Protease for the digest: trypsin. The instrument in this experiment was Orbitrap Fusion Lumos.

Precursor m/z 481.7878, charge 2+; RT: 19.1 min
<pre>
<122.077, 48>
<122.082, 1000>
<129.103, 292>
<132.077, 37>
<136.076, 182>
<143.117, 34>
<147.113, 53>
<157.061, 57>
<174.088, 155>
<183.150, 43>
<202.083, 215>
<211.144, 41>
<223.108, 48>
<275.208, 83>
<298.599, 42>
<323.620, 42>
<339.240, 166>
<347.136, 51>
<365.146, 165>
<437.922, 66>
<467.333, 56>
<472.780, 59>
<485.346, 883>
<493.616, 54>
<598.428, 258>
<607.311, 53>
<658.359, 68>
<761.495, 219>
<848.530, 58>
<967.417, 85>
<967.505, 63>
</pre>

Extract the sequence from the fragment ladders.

The precursor ion (m/z 481.7878, charge 2+) has a neutral mass of 961.561 Da.

The y ions, taken from the C-terminus, build up from water plus a proton (19.018):
y1 147.113: +128.095 = K
y2 275.208: +128.095 = K
y4 485.346: +210.138 = a gap that fits L/I + P (order open)
y5 598.428: +113.082 = L/I
y6 761.495: +163.067 = Y
y7 848.530: +87.035 = S
Difference between MH+ and the last y ion: 114.04 = N

b series, read from the N-terminus, starting from a proton (1.007):
b2 202.083: +201.076 = a gap that fits N + S (order open)
b3 365.146: +163.063 = Y

Putting the steps together: NSYL[210.138 Da]KK. This is not a full sequence. Mass does not tell L from I, so L stands for either.

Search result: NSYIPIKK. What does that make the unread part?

- PI: calculated 210.137, observed 210.138
Whole peptide: calculated 961.560 Da, measured 961.561.

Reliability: confident
What each peak is:
- 129.10: y1-H2O+
- 136.08: immonium Y
- 147.11: y1+
- 174.09: a2+
- 183.15: internal IP-CO
- 202.08: b2+
- 211.14: internal IP
- 275.21: y2+
- 339.24: internal PIK
- 347.14: b3-H2O+
- 365.15: b3+
- 467.33: y4-H2O+
- 472.78: prec-H2O++
- 485.35: y4+
- 598.43: y5+
- 761.50: y6+
- 848.53: y7+